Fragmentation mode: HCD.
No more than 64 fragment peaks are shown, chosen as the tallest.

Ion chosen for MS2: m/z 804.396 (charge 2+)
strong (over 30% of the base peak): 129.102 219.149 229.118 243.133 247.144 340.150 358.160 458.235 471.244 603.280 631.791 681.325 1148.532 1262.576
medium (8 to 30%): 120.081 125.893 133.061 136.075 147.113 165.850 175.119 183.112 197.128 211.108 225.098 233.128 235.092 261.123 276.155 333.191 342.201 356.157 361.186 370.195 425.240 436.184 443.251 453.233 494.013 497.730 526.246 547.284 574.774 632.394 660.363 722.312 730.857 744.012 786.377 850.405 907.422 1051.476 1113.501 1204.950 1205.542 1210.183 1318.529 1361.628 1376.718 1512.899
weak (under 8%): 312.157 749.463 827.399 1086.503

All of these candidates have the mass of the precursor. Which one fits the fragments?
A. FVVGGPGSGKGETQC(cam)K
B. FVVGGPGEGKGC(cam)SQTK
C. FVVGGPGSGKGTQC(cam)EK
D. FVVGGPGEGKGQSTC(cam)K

Selected: C, FVVGGPGSGKGTQC(cam)EK. Matching the b and y ions to the spectrum gives 17 for A, 14 for B, 19 for C and 14 for D.

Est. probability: 0.99
Fragment assignments: 147.113 = y_1+ +K, 276.155 = y_2+ +E, 436.184 = y_3+ +C(cam), 722.312 = y_6+ +GTQ, 850.405 = y_7+ +K, 907.422 = y_8+ +G, 497.730 = y_9++ +S, 1051.476 = y_10+ +G, 526.246 = y_10++, 1148.532 = y_11+ +P, 574.774 = y_11++, 1205.542 = y_12+ +G, 603.280 = y_12++, 1262.576 = y_13+ +G, 631.791 = y_13++, 1361.628 = y_14+ +V, 681.325 = y_14++, 730.857 = y_15++ +V, 247.144 = b_2+ +FV, 129.102 = y_1-H2O+, 219.149 = a_2+, 120.081 = F immonium